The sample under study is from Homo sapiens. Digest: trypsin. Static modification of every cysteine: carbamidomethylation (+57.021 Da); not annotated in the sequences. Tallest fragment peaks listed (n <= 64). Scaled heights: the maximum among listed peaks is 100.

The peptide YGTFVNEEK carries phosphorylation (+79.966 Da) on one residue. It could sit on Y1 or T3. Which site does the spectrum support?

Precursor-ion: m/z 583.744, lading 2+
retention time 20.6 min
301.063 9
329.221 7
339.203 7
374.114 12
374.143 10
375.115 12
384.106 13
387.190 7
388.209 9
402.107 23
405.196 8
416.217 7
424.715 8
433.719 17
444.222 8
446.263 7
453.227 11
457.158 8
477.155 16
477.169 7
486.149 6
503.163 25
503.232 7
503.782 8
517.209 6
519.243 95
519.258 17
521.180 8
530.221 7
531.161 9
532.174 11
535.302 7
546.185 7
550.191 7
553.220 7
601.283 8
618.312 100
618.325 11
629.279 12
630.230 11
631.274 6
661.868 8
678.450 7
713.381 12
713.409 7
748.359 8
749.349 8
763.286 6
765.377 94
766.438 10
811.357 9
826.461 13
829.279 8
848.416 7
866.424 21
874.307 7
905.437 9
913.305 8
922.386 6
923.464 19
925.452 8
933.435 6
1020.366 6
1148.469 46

Result: site Y1, Y(ph)GTFVNEEK. The fragment evidence, y7++ at 433.719, y7 at 866.424 and y8 at 923.464, agrees with Y1 but not with T3.

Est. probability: 99%
Fragment assignments: 618.312 [y5], 519.243 [y4], 765.377 [y6], 402.107 [b3], 866.424 [y7], 923.464 [y8], 433.719 [y7++], 374.114 [a3], 630.230 [b5-H2O], 453.227 [y8-H2O++], 531.161 [b4-H2O], 301.063 [b2], 905.437 [y8-H2O], 405.196 [y3], 424.715 [y7-H2O++], 748.359 [y6-NH3], 601.283 [y5-NH3], 848.416 [y7-H2O], 387.190 [y3-H2O], 874.307 [b7-NH3], 1020.366 [b8]